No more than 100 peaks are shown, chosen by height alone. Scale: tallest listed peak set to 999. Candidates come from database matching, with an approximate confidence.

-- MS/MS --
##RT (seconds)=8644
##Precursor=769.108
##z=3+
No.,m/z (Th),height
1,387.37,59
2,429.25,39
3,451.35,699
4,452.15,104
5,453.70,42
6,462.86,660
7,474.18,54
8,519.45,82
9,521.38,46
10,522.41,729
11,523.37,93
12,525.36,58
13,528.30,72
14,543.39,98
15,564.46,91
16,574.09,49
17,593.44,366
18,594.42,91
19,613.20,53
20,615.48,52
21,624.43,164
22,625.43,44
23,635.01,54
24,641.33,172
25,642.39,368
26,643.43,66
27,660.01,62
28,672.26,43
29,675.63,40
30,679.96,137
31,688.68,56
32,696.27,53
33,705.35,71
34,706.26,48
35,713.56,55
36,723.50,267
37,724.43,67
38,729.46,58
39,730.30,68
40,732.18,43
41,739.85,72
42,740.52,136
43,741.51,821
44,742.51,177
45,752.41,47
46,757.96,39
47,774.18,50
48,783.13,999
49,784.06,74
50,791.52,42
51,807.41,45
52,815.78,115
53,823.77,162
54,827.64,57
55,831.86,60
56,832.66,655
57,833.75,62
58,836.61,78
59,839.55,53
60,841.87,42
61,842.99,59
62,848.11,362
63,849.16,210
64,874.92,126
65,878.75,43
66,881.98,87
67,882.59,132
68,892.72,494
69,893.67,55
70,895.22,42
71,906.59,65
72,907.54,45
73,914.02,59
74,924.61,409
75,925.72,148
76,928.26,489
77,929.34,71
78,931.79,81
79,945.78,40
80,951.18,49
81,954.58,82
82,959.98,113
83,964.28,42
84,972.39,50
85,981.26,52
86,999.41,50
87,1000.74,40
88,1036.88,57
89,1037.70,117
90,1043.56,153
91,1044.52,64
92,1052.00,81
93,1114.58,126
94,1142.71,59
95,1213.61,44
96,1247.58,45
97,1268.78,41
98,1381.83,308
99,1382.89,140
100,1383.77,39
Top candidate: SSLVGVVVPDTDVLPSFAAK(+304.21)
Match confidence: 0.99
Lower-ranked matches: n/a
Mods: a TMTpro tag on K20 | Elemental formula: C99[13C]7H174N22[15N]2O32 | Explained intensity: 68% | Source protein: Long-chain-fatty-acid--CoA ligase 5 (ACSL5, Q9ULC5) | Protein positions: 580-599 | Protein's organism: Homo sapiens | Precursor neutral mass: 2304.302 Da | Residues whose order the peaks leave open: S1-V4, P9-V13
Matched peaks:
ion	m/z
y1	451.35
y2	522.41
y3	593.44
y4	740.52
y5	827.64
y6	924.61
y6^2	462.86
y7	1037.70
y12^2	783.13
y13^2	832.66
y14^2	881.98
y15^2	931.79
y16^2	959.98
b4	387.37
b6	543.39
b7	642.39
b8	741.51
b13	1268.78
b14	1381.83
b18^2	892.72
b19^2	928.26
y6-H2O	906.59
b6-H2O	525.36
b7-H2O	624.43
b17-H2O^2	848.11
b8-H2O or y4-NH3	723.50
y1 isotope	452.15
y2 isotope	523.37
y3 isotope	594.42
b7-H2O isotope	625.43
b7 isotope	643.43
b8 isotope	742.51
y6 isotope	925.72
b14 isotope	1382.89

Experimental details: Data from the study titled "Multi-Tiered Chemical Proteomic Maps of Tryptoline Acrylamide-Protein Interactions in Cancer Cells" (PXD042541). The analysed material came from Homo sapiens. The sample: strain: Ramos; material: cells. Digestion protease: trypsin. Which fragmentation method? CID. Low-resolution MS/MS; allow 0.5 m/z on fragment masses.